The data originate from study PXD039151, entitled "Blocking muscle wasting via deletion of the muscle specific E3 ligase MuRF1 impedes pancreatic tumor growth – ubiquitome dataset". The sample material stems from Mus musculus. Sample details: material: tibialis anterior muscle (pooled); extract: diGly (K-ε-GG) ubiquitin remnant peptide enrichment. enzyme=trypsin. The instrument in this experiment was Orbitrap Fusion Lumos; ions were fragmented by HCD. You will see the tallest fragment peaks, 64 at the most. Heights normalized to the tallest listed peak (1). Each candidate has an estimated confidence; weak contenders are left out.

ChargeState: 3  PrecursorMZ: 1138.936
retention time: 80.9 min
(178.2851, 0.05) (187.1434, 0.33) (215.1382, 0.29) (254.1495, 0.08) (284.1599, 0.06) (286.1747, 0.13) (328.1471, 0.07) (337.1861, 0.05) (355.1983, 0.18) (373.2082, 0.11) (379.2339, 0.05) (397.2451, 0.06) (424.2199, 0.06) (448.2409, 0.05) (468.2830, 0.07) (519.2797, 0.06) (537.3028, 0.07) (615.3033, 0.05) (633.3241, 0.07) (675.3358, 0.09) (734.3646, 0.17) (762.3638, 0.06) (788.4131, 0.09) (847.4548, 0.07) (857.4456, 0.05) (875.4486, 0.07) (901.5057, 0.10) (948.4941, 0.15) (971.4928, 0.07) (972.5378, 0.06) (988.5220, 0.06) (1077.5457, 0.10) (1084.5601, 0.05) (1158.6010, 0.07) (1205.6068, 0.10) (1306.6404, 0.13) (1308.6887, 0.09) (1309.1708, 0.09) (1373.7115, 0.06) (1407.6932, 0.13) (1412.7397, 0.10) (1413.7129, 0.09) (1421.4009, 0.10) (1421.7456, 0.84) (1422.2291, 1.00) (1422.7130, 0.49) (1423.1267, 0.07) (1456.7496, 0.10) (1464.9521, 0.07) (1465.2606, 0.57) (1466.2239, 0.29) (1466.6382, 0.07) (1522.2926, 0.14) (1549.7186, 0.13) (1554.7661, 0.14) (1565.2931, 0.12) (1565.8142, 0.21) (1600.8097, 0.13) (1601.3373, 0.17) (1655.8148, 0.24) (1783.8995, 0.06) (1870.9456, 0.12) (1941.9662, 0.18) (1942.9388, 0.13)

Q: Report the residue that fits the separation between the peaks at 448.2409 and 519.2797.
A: The two peaks differ by 71.0388; this matches alanine (A), residue mass 71.0371.

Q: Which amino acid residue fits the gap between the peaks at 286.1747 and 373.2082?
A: The gap is 87.0335, which matches serine (S), residue mass 87.0320.

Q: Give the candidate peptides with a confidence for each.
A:
  TLASLSPETSLFIIASKTFTTQETITNAETAK	0.99

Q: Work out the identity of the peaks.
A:
  448.2409 y4
  519.2797 y5 +A
  633.3241 y6 +N
  734.3646 y7 +T
  847.4548 y8 +I
  948.4941 y9 +T
  1077.5457 y10 +E
  1205.6068 y11 +Q
  1306.6404 y12 +T
  1407.6932 y13 +T
  1554.7661 y14 +F
  1655.8148 y15 +T
  1783.8995 y16 +K
  1870.9456 y17 +S
  1941.9662 y18 +A
  971.4928 y18^2
  1084.5601 y20^2 +II
  1308.6887 y24^2
  1421.7456 y26^2 +PE
  1465.2606 y27^2 +S
  1565.2931 y29^2 +SL
  1600.8097 y30^2 +A
  215.1382 b2 +TL
  286.1747 b3 +A
  373.2082 b4 +S
  615.3033 y6-18
  1412.7397 y26-18^2
  1456.7496 y27-17^2
  355.1983 b4-18
  468.2830 b5-18
  187.1434 a2
  675.3358 internal PETSLF

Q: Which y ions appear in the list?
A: y4, y5, y6, y7, y8, y9, y10, y11, y12, y13, y14, y15, y16, y17, y18, y20, y24, y26, y27, y29 and y30.

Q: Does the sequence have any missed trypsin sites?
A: The enzyme failed to cut after K17, giving a count of 1.